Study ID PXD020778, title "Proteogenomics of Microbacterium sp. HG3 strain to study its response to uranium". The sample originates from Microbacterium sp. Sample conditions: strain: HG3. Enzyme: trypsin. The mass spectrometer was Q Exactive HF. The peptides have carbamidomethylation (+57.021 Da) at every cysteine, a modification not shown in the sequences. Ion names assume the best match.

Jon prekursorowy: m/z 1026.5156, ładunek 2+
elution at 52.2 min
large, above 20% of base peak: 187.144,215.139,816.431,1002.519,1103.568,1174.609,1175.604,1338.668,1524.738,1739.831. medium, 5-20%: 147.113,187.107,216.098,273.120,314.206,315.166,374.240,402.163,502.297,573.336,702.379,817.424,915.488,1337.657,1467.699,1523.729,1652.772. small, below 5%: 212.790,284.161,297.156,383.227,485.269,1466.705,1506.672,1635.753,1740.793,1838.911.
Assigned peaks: 147.113 -> y1, 374.240 -> y3, 502.297 -> y4, 573.336 -> y5, 702.379 -> y6, 816.431 -> y7, 915.488 -> y8, 1002.519 -> y9, 1103.568 -> y10, 1174.609 -> y11, 1337.657 -> y12, 1466.705 -> y13, 1523.729 -> y14, 215.139 -> b2, 314.206 -> b3, 485.269 -> y4-NH3, 383.227 -> b4-H2O, 187.144 -> a2, 187.107 -> internal VS, 216.098 -> internal SQ, 273.120 -> internal SQG, 297.156 -> internal VSQ-H2O, 315.166 -> internal VSQ, 402.163 -> internal SQGE
Assignment: TIVSQGEYATSVNEAQNLK [secure, 99%]
Mods: none | Molecular formula: C87H142N24O33 | Theoretical neutral mass: 2051.0171 Da | Precursor mass error: -0.2 ppm | Intensity explained: 70% | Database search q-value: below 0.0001 | Order not fixed by the main ion series: T1-I2, S4-Q5, N17-L18